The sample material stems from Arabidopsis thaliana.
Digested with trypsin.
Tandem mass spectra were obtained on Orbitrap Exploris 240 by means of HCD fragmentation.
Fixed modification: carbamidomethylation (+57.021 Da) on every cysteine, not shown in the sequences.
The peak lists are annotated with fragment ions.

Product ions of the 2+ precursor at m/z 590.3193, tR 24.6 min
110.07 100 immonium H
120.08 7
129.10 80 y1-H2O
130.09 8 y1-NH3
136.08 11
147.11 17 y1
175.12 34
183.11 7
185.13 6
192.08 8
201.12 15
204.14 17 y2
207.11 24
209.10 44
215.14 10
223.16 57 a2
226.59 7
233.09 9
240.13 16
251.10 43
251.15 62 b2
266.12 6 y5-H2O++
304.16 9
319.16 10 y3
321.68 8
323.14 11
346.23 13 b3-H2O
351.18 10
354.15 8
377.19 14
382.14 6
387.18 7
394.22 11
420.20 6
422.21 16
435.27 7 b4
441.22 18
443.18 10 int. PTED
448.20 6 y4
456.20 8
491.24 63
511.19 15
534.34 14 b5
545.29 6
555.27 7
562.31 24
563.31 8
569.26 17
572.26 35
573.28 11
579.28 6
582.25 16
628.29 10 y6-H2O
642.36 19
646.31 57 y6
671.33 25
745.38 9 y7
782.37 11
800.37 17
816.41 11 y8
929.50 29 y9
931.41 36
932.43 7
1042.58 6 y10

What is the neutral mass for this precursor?
The neutral mass is 1178.624 Da, from (m/z − 1.00728) × 2.

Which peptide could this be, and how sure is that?
HLLAVPTEDGK (90%)